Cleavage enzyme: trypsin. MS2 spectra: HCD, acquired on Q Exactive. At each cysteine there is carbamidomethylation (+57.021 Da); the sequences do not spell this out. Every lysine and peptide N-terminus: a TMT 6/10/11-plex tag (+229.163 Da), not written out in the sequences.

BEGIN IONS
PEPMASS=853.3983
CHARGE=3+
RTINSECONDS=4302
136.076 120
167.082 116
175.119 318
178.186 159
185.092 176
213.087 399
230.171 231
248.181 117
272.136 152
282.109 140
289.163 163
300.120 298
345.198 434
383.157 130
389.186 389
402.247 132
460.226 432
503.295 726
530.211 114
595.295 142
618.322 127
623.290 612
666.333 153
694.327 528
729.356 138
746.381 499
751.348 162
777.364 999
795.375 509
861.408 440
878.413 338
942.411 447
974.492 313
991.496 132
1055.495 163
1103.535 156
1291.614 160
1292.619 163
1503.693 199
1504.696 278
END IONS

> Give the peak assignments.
{"777.364": "b5-H2O", "503.295": "y4", "623.290": "b3", "694.327": "b4", "795.375": "b5", "746.381": "y6", "942.411": "b6", "861.408": "y7", "345.198": "b1", "460.226": "b2", "213.087": "internal-PD", "878.413": "b6-CH4SO", "175.119": "y1", "974.492": "y8", "300.120": "internal-PDS", "1504.696": "y13 13C", "230.171": "cleaved tag", "1503.693": "y13", "185.092": "internal-PD-CO", "1055.495": "b7", "1292.619": "y11 13C", "289.163": "y2", "1291.614": "y11", "1103.535": "y9", "666.333": "a4", "272.136": "y2-NH3", "595.295": "a3", "282.109": "internal-PDS-H2O", "729.356": "y6-NH3", "991.496": "b7-CH4SO", "402.247": "y3", "618.322": "y5", "136.076": "Y immonium", "530.211": "internal-PDSTE"}

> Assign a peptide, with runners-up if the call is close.
1. N(+0.98)DYATM(+15.99)LPDSTEIDQDTINR 99%

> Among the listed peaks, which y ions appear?
y1, y2, y3, y4, y5, y6, y7, y8, y9, y11 and y13.

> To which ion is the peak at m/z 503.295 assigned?
That peak, m/z 503.295, is y4: the last 4 residues (TINR), charge 1+.

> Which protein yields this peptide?
Collagen alpha-2(VI) chain (COL6A2, P12110), residues 214 to 233.